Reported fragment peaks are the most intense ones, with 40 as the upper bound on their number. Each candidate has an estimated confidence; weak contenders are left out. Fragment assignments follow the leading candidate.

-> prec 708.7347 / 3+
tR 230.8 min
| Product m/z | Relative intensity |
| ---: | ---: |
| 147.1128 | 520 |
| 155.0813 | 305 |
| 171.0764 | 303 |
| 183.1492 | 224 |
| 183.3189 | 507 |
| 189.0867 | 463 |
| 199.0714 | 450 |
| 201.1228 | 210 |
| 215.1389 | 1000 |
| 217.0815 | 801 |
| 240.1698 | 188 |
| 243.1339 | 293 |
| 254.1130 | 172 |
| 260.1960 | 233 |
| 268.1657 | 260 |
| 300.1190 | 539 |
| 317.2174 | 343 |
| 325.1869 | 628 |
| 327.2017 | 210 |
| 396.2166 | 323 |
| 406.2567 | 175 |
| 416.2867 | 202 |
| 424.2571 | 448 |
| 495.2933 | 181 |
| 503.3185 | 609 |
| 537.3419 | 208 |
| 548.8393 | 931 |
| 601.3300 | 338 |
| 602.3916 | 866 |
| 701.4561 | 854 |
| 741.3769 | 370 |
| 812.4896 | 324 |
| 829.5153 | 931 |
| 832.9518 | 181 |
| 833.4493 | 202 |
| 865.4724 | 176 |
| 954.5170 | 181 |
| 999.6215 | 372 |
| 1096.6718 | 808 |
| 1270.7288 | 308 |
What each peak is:
| m/z | ion |
|---|---|
| 147.1128 | y1 +K |
| 260.1960 | y2 +I |
| 317.2174 | y3 +G |
| 416.2867 | y4 +V |
| 503.3185 | y5 +S |
| 602.3916 | y6 +V |
| 701.4561 | y7 +V |
| 829.5153 | y8 +Q |
| 999.6215 | y10 +GI |
| 1096.6718 | y11 +P |
| 548.8393 | y11++ |
| 812.4896 | y8-NH3 |
| 406.2567 | y8-H2O++ |
| 155.0813 | int PG |
| 268.1657 | int PGI |
| 325.1869 | int PLN |
| 327.2017 | int LNV |
| 424.2571 | int PLNV |
| 495.2933 | int PGIQV |
| 537.3419 | int PLNVL |
Interpretation: [Acetyl]-TTPLNVLC[Carbamidomethyl]SPGIQVVSVGIK
How sure: 0.90
Could also be: none in contention
Formula: C94H162N24O29S
Theoretical neutral mass: 2123.1660 Da
Matched intensity: 57%
Protein match: Collagen alpha-1(VI) chain (COL6A1, P12109)
Location: 738-757
Organism: Homo sapiens
Residues whose order the peaks leave open: T1-S9, G11-I12

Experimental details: organism=Homo sapiens. Sample details: material: high-grade serous ovarian tumour tissue; clinical group: high-grade serous ovarian cancer. Dissociation method: HCD.